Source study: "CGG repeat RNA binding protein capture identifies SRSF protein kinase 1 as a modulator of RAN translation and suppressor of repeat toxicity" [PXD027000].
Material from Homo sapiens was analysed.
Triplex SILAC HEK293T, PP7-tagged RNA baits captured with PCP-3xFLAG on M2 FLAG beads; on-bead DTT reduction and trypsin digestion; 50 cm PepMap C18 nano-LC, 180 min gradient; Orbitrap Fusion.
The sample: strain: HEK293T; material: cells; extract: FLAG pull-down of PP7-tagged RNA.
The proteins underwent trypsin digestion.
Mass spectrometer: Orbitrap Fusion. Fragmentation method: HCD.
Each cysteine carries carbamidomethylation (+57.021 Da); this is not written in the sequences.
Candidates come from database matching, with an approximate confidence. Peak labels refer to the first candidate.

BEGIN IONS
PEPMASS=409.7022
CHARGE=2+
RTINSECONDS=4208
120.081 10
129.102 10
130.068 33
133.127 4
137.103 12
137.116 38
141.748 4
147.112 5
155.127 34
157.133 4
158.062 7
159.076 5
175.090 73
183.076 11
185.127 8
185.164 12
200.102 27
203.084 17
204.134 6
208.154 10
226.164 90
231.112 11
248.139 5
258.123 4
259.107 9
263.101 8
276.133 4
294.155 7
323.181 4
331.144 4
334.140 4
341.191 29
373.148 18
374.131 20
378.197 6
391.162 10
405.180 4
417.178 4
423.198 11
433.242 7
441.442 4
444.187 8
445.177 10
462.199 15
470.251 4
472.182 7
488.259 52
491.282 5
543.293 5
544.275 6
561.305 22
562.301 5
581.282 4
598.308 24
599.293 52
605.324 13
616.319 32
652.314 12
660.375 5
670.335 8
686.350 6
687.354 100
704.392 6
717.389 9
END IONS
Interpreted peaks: imm F (120.081), y1-H2O+ (137.116), y1+ (155.127), a2+ (175.090), internal-AQ (200.102), b2+ (203.084), y2-H2O+ (208.154), y2+ (226.164), internal-QF-CO (248.139), internal-FD (263.101), internal-QF (276.133), y3-H2O+ (323.181), b3+ (331.144), internal-FDA (334.140), y3+ (341.191), internal-QFD (391.162), internal-AQFD (462.199), y4-H2O+ (470.251), y4+ (488.259), y5-H2O+ (598.308), y5-NH3+ (599.293), y5+ (616.319), y6+ (687.354)
Best candidate: MAQFDAK(+8)
How sure: 99%
Modified residues: a heavy SILAC label on K7 | Chemical formula: C29[13C]6H55N7[15N]2O11S | Theoretical neutral mass: 817.3884 Da | Mass error: +1.8 ppm | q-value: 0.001 | From protein: Elongation factor 1-gamma (EEF1G, P26641) | Location: 213-219 | Taxon: Homo sapiens | Observed mass: 817.390 Da